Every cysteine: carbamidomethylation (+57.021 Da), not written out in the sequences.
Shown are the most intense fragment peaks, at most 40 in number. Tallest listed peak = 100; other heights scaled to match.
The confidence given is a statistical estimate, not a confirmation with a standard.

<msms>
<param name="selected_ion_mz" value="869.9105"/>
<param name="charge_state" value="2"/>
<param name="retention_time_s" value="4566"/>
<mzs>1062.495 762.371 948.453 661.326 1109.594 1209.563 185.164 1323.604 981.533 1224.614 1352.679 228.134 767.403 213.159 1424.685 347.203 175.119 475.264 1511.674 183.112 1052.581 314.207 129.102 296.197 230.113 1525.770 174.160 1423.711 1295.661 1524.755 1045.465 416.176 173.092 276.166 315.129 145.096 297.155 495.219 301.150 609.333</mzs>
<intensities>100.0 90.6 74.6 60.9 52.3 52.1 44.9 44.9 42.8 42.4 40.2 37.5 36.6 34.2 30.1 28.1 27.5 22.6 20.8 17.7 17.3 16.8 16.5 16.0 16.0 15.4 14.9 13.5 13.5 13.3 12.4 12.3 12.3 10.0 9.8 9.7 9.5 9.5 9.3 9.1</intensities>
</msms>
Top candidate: LNSTNFNWTGEQATR
Chance of being right: 99%
Mods: none
Molecular formula: C74H111N23O26
Monoisotopic mass: 1737.8071 Da
Explained intensity: 56%
Bonds covered: 11 of 14
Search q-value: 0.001
Protein: Solute carrier family 15 member 3 (SLC15A3, Q8IY34)
Location: 60-74
Precursor neutral mass: 1737.806 Da
Residues the ladder does not order: L1-N2, S3-T4, G10-E11
Peaks accounted for: y9 1062.50, y7 762.37, y8 948.45, y6 661.33, y10 1209.56, y11 1323.60, b2 228.13, y3 347.20, y1 175.12, y4 475.26, y13 1511.67, y9-NH3 1045.47, internal-TGEQ 416.18, internal-AT 173.09, y2 276.17, internal-GEQ 315.13, internal-AT-CO 145.10, b3-H2O 297.16, internal-QAT 301.15

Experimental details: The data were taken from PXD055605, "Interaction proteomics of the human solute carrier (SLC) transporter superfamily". The sample was obtained from Homo sapiens. Sample conditions: strain: HEK 293 Jump In T-REx; material: cells; genotype: overexpression of strep-HA-tagged SLC15A3; treatment: doxycycline induction; dose: 1 µg/mL doxycycline; time: 24 h induction; medium: high-glucose DMEM with 10% FBS; extract: StrepTactin affinity purification. enzyme=trypsin. Acquisition details: instrument Q Exactive, fragmentation HCD.